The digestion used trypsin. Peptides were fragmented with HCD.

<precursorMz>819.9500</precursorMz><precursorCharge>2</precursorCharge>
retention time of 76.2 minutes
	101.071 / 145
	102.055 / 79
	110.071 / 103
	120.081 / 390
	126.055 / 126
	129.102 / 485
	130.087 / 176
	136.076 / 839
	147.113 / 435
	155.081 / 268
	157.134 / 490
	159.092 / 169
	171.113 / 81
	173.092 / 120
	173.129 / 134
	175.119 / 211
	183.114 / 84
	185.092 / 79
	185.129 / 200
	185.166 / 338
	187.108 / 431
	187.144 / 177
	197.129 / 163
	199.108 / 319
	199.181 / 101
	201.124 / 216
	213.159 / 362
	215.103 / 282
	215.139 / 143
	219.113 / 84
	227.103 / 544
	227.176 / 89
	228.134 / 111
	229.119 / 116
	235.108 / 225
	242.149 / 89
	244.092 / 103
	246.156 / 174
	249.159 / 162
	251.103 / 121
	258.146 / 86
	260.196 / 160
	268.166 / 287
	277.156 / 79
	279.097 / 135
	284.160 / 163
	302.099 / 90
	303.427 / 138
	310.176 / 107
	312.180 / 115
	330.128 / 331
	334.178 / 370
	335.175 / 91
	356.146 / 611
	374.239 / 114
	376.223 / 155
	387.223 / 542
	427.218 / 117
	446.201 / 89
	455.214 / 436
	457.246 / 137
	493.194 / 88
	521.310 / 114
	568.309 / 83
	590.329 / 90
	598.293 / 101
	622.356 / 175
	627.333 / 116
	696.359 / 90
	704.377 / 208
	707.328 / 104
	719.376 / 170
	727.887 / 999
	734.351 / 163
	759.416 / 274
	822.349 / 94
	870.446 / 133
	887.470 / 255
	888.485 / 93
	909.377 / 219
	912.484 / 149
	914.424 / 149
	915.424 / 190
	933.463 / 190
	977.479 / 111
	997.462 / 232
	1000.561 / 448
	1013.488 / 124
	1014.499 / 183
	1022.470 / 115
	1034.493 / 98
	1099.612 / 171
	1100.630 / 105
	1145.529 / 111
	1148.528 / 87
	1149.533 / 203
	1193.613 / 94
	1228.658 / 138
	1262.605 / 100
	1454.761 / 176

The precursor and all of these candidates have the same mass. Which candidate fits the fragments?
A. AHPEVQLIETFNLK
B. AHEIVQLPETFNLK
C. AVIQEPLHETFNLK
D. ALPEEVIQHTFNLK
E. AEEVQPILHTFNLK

Choice D, ALPEEVIQHTFNLK.

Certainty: firm, 99%
Annotation: 147.113 (y1); 260.196 (y2); 374.239 (y3); 521.310 (y4); 622.356 (y5); 759.416 (y6); 887.470 (y7); 1000.561 (y8); 1099.612 (y9); 1228.658 (y10); 1454.761 (y12); 727.887 (y12^2+); 185.129 (b2); 129.102 (y1-H2O); 130.087 (y1-NH3); 870.446 (y7-NH3); 719.376 (y12-NH3^2+); 157.134 (a2); 356.146 (int. PEE); 455.214 (int. PEEV); 696.359 (int. PEEVIQ); 101.071 (immonium Q); 102.055 (immonium E); 110.071 (immonium H); 120.081 (immonium F)